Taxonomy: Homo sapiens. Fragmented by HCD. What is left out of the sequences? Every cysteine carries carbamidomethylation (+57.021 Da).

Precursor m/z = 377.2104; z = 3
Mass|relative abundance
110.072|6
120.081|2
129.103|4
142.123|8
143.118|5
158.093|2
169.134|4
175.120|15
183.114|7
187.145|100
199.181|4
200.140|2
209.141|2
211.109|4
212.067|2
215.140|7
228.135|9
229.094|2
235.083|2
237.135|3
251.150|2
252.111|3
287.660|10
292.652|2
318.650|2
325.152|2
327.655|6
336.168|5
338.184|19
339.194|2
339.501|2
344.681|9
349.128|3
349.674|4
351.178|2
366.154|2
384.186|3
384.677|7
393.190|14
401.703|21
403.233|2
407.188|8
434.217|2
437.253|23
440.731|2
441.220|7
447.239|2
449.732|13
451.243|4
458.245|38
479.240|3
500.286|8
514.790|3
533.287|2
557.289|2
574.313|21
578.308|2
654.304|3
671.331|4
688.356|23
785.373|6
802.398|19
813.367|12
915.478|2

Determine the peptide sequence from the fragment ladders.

At charge 3+, a precursor m/z of 377.2104 gives a neutral mass of 1128.609 Da.

Stepping through the y ions from the C-terminus, beginning from water plus a proton (19.018):
y1 175.120: +156.102 = R
y2 338.184: +163.064 = Y
y3 437.253: +99.069 = V
y4 574.313: +137.060 = H
y5 688.356: +114.043 = N
y6 802.398: +114.042 = N
y7 915.478: +113.080 = L/I
Subtract the last y ion from the whole peptide (MH+): 214.14 = perhaps L/I + T (order unknown)

What the steps support is <gap 214.14>LNNHVYR; they leave the rest open. Leu and Ile weigh the same, so both are written L.

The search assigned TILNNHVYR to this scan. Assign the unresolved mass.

Gap 214.14 -> TI (214.132)
The whole peptide comes to 1128.604 Da, against 1128.609 measured.

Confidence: secure, 99%
Peak labels:
ion	m/z
immonium H	110.072
y1-NH3+	158.093
y1+	175.120
a2+	187.145
LN-CO internal	200.140
HV-CO internal	209.141
b2+	215.140
LN internal	228.135
NN internal	229.094
HV internal	237.135
NH internal	252.111
y4++	287.660
y5-NH3++	336.168
y2+	338.184
y5++	344.681
NHV internal	351.178
NNH internal	366.154
y6-NH3++	393.190
y6++	401.703
y3+	437.253
y7-NH3++	449.732
y7++	458.245
LNNH internal	479.240
y8++	514.790
y4-NH3+	557.289
y4+	574.313
y5-NH3+	671.331
y5+	688.356
y6-NH3+	785.373
y6+	802.398
y7+	915.478